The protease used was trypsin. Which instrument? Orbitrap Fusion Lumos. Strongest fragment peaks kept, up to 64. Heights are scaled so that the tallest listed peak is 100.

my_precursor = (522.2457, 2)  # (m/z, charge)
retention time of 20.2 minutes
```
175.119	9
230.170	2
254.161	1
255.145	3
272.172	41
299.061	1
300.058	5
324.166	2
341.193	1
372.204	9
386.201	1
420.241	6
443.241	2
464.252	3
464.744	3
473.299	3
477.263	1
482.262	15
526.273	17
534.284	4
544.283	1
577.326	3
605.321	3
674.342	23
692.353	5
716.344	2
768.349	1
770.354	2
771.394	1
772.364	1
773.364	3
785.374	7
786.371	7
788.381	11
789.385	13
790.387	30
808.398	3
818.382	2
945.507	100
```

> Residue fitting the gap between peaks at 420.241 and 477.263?
They sit 57.022 apart, and that matches glycine (G) (residue mass 57.021).

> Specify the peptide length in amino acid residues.
7 residues in total.

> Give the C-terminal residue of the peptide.
That is arginine (R).

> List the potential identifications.
(tmtpro)-DGGAS(ph)PR, probability 0.99

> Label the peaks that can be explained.
y(2) 272.17 | b(5)-H3PO4 674.34 | y(6)-H3PO4 526.27 | y(1) 175.12 | b(1) 420.24 | b(3) 534.28 | b(4) 605.32 | y(2)-NH3 255.15 | a(4) 577.33 | b(6)-H3PO4 771.39 | y(2)-H2O 254.16 | b(2) 477.26 | y(3)-H3PO4 341.19

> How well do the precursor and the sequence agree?
Error in ppm: -0.1 (calculated m/z 522.2457).